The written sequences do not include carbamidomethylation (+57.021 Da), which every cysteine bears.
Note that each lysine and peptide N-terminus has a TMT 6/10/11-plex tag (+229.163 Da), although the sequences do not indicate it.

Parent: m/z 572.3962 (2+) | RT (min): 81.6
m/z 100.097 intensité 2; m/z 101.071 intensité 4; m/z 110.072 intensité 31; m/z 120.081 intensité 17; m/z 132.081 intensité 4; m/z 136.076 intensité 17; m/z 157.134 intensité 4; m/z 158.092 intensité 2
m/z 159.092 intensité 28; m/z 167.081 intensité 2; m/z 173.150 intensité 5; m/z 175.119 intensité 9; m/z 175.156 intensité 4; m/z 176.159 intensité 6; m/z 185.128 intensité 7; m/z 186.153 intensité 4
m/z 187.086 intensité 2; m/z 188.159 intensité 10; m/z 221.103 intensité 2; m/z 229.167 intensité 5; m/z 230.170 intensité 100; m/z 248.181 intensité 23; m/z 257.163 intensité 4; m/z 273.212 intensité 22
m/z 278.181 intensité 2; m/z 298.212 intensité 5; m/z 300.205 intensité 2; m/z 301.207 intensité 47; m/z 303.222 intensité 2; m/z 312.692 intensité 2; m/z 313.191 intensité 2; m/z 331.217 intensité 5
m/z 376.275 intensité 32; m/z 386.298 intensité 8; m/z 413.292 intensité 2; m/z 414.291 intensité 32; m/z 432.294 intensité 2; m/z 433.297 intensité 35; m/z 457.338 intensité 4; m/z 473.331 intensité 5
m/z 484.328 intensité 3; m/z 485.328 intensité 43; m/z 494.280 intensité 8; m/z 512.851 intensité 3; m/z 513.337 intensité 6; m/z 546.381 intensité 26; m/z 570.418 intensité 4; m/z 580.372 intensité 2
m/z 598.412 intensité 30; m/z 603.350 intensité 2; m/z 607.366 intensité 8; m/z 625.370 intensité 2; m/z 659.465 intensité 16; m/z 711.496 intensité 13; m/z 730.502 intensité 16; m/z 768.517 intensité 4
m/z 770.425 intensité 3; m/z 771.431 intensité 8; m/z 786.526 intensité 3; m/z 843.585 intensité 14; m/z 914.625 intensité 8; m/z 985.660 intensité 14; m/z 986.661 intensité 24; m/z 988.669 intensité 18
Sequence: ALALLGK
P(correct): 99%
Mods: only the fixed ones
Molecular formula: C48[13C]8H100N10[15N]2O12
Calculated monoisotopic mass: 1142.7793 Da
Precursor error: -1.2 ppm
Intensity explained: 59%
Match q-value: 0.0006
Annotated peaks: 376.275 [y1]; 433.297 [y2]; 546.381 [y3]; 659.465 [y4]; 730.502 [y5]; 843.585 [y6]; 301.207 [b1]; 414.291 [b2]; 485.328 [b3]; 598.412 [b4]; 711.496 [b5]; 768.517 [b6]; 273.212 [a1]; 386.298 [a2]; 457.338 [a3]; 570.418 [a4]; 157.134 [int. LA-CO]; 185.128 [int. LA]; 298.212 [int. LAL]; 230.170 [whole tag]

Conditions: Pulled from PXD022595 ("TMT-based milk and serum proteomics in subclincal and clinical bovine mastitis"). The biological material was derived from Bos taurus. Experimental condition: material: serum. The proteins had been digested by trypsin. Instrument | Q Exactive.